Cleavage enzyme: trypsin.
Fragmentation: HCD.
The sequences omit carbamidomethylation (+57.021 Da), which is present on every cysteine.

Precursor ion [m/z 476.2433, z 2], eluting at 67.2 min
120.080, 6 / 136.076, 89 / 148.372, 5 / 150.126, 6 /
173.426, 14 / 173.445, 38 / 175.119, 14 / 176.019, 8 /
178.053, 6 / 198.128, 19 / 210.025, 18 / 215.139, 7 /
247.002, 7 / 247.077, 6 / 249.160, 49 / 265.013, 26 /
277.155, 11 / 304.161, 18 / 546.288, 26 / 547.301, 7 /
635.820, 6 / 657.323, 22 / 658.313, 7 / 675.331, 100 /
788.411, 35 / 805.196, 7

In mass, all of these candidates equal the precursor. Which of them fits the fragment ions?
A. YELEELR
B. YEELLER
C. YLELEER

C, which is YLELEER. Matching b and y ions: 3 for A, 3 for B and 6 for C.

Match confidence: confident, 99%
Ions assigned: y5 (675.331), imm(Y) (136.076), a2 (249.160), y6 (788.411), y4 (546.288), y5-H2O (657.323), y2 (304.161), y1 (175.119), b2 (277.155)